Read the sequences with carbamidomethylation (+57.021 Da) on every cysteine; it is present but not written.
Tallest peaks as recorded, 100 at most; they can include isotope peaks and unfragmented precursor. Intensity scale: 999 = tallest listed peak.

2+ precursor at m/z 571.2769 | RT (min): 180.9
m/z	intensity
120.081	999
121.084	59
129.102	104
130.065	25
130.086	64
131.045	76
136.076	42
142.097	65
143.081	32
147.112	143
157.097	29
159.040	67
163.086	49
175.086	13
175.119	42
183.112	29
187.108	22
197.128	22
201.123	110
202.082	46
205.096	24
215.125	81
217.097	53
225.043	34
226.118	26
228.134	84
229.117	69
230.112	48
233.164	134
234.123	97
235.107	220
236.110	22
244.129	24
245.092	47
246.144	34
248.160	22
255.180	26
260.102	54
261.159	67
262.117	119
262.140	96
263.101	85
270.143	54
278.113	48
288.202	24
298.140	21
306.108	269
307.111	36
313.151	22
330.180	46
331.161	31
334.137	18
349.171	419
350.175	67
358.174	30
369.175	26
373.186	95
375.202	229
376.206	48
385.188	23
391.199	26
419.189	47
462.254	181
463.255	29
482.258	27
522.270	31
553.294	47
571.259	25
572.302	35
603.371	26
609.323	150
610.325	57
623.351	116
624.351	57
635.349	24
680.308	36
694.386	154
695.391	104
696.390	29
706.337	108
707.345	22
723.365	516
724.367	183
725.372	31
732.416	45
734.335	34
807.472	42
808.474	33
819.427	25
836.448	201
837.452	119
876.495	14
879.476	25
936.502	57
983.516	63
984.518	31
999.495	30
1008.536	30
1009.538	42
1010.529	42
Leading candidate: (+43.01)-DFINFISDK - 99%
Mods: carbamylation on the N-terminus; Formula: C52H76N12O17; Share of listed intensity explained: 67%; Source protein: Thioredoxin-related transmembrane protein 1 (TMX1, Q9H3N1); Position in protein: 122-130; Taxon: Homo sapiens; Residues the ladder does not order: none
Peak annotations:
ion	m/z
y1	147.112
y2	262.140
y3	349.171
y4	462.254
y5	609.323
y6	723.365
y7	836.448
y8	983.516
b1	159.040
b2	306.108
b3	419.189
b5	680.308
y1-H2O	129.102
y1-NH3	130.086
y2-H2O	244.129
y3-H2O	331.161
y6-NH3	706.337
y7-NH3	819.427
a1	131.045
a2	278.113
a3	391.199
int IS-H2O	183.112
int IS	201.123
int IN	228.134
int FI-CO	233.164
int NF-CO	234.123
int FI	261.159
int NF	262.117
int FIN	375.202
int FINF	522.270
immonium F	120.081
immonium F isotope	121.084
b2 isotope	307.111
y3 isotope	350.175
int FIN isotope	376.206
y4 isotope	463.255
y5 isotope	610.325
y6-NH3 isotope	707.345
y6 isotope	724.367
y6 2nd isotope	725.372
y7 isotope	837.452
y8 isotope	984.518

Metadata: Source species: Homo sapiens. Sample conditions: run type: fraction series; strain: HEK293; material: cells; dose: 250 µg peptide; fraction: 01. The peptides result from digestion with trypsin. Fragmentation = HCD.